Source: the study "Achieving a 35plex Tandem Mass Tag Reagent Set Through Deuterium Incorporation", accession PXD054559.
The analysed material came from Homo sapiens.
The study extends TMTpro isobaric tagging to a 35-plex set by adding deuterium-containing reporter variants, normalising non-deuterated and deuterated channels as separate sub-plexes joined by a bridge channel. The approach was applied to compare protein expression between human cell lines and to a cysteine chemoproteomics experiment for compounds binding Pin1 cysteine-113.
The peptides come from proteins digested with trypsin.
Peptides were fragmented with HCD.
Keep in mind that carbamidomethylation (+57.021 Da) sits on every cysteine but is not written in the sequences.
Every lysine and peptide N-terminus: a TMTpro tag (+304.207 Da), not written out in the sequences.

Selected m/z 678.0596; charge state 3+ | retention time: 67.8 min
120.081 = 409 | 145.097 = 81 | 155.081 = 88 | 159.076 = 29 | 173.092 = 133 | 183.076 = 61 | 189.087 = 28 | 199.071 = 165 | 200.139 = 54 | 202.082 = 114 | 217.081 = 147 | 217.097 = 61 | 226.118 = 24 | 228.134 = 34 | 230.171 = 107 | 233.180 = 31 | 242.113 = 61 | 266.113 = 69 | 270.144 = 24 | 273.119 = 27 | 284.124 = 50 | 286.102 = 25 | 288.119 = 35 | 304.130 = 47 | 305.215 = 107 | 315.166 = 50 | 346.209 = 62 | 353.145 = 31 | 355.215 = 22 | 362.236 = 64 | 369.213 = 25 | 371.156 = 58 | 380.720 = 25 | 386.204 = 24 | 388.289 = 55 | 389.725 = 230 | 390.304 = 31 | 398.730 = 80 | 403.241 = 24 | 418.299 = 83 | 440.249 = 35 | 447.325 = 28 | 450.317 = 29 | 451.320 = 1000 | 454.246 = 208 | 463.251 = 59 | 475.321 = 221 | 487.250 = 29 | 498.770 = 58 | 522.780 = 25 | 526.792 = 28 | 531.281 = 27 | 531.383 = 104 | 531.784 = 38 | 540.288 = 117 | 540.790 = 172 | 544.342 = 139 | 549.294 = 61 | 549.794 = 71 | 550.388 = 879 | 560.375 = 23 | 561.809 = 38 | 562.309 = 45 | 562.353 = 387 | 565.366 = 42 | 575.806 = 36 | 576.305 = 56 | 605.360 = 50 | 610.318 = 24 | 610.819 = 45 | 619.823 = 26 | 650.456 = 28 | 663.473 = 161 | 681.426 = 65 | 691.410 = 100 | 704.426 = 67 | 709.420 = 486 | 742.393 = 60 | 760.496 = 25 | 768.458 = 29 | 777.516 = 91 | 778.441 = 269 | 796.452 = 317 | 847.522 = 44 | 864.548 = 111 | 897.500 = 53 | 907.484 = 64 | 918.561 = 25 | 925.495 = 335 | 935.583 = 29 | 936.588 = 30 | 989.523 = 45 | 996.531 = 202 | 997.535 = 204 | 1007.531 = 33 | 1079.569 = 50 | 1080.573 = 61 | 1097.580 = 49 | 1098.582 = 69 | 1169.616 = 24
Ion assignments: 120.081: imm(F) | 145.097: int AT-28 | 155.081: int AT-18 | 159.076: int AS | 173.092: int AT | 189.087: int SE-28 | 199.071: int SE-18 | 200.139: int NL-28 | 202.082: int SN | 217.081: int SE | 228.134: int NL | 273.119: int ASN | 288.119: int SEA | 305.215: whole tag | 315.166: int SNL | 362.236: b1 | 386.204: int ASNL | 447.325: a2 | 451.320: y1 | 475.321: b2 | 544.342: b3-18 | 550.388: y2 | 562.353: b3 | 663.473: y3 | 681.426: a4 | 691.410: b4-18 | 709.420: b4 | 760.496: y4-17 | 768.458: a5 | 777.516: y4 | 778.441: b5-18 | 796.452: b5 | 847.522: y5-17 | 864.548: y5 | 897.500: a6 | 907.484: b6-18 | 918.561: y6-17 | 925.495: b6 | 935.583: y6 | 936.588: y6+i | 996.531: b7 | 997.535: b7+i | 1079.569: b8-18 | 1080.573: b8-18+i | 1097.580: b8
Proposed sequence: GLSFSEATASNLVK
Chance of being right: 99%
Modifications: only the fixed ones | Precursor error: +3.5 ppm | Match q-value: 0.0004 | From protein: Gamma-adducin (ADD3, Q9UEY8) | Taxon: Homo sapiens | Residues the ladder does not order: none